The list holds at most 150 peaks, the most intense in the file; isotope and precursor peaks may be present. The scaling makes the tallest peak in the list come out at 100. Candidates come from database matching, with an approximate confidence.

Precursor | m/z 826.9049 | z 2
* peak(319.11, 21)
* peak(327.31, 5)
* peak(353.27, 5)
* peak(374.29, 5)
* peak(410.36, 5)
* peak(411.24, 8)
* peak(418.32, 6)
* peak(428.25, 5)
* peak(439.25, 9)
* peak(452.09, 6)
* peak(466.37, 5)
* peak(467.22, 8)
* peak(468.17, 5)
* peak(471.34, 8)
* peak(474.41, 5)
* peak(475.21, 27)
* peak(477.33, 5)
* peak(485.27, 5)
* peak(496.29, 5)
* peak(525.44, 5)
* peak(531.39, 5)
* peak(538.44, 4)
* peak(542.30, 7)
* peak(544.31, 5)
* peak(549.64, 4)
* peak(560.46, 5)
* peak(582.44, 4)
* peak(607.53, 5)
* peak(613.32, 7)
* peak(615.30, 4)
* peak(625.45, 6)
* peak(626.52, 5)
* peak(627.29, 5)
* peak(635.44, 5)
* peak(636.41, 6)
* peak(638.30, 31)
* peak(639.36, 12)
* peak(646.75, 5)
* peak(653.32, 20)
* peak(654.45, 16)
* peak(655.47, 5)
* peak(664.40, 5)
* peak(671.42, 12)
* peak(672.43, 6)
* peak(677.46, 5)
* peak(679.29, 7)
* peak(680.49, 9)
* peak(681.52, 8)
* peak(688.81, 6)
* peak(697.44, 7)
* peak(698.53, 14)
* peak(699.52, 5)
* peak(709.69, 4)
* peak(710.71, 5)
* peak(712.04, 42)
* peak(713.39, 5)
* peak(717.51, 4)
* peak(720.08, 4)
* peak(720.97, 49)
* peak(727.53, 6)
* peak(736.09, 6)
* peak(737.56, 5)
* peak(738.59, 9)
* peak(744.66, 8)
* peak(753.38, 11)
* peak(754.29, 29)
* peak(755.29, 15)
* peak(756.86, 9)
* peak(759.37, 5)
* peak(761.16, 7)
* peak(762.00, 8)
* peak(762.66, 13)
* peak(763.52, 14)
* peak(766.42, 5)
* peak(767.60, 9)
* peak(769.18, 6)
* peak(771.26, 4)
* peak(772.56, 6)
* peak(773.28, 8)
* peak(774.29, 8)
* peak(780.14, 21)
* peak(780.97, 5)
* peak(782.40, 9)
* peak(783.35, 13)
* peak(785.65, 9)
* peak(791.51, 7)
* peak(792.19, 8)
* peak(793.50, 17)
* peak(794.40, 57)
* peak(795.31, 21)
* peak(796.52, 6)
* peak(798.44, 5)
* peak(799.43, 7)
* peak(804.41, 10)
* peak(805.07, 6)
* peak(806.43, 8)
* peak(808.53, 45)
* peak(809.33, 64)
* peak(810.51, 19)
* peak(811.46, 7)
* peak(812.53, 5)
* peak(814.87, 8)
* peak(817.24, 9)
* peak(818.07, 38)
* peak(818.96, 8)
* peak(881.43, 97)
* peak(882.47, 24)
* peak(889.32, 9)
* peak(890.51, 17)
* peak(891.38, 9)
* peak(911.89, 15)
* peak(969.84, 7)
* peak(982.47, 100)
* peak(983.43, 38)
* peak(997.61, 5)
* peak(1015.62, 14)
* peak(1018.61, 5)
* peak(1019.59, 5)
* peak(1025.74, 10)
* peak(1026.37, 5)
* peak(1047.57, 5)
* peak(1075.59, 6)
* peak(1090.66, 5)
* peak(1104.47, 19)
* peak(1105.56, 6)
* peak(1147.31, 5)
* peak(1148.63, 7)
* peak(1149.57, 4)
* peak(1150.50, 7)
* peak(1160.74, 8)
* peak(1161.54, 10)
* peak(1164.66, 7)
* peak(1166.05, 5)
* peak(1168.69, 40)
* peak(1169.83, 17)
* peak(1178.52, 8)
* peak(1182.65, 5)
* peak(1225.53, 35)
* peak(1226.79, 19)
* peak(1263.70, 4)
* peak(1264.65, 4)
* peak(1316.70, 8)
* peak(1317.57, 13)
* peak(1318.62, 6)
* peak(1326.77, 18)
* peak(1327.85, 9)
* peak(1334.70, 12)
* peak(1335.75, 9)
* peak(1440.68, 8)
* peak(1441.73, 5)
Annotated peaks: 319.11 (y3 +GSR), 418.32 (y4 +V), 475.21 (y5 +G), 638.30 (y6 +Y), 881.43 (y9 +GGE), 982.47 (y10 +T), 1168.69 (y11 +W), 1225.53 (y12 +G), 1440.68 (y14 +NT), 720.97 (y14^2), 327.31 (b3 +LVN), 428.25 (b4 +T), 485.27 (b5 +G), 671.42 (b6 +W), 1015.62 (b10), 1178.52 (b11 +Y), 1334.70 (b13 +GV), 806.43 (y8-18), 411.24 (b4-17), 467.22 (b5-18), 653.32 (b6-18), 754.29 (b7-18), 1161.54 (b11-17), 1316.70 (b13-18), 1317.57 (b13-17), 818.07 (prec-18^2), 639.36 (y6+i), 672.43 (b6+i), 882.47 (y9+i), 983.43 (y10+i), 1169.83 (y11+i), 1318.62 (b13-17+i), 1335.75 (b13+i), 1441.73 (y14+i)
Best match: LVNTGWTGGEYGVGSR (prob. 0.99)
PTMs: none
Molecular formula: C72H109N21O24
Calculated monoisotopic mass: 1651.7954 Da
Mass error: -0.1 ppm
Explained intensity: 41%
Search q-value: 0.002
Measured neutral mass: 1651.795 Da
Peptide ends: one end was not made by the enzyme
Residues whose order the peaks leave open: L1-V2, G8-E10, G14-R16

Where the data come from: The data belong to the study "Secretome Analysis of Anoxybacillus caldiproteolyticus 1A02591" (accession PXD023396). The sample analysed here came from Thermaerobacillus caldiproteolyticus. Culture supernatant after 12 h at 55°C in casein medium; proteins precipitated with TCA/acetone, denatured in guanidine-HCl, reduced, alkylated, trypsin digested, ZipTip C18 desalted; LC-MS/MS on LTQ Orbitrap Elite. Sample details: strain: 1A02591; material: culture supernatant (secretome); medium: casein medium (0.3% casein, 0.2% yeast extract, artificial seawater, pH 7.5); time: 12 h growth at 55°C; extract: TCA/acetone precipitated proteins, trypsin digest; genome: JAEILW000000000. Protease for the digest: trypsin. Setup: LTQ Orbitrap Elite, CID. Fragment tolerance: 0.5 m/z.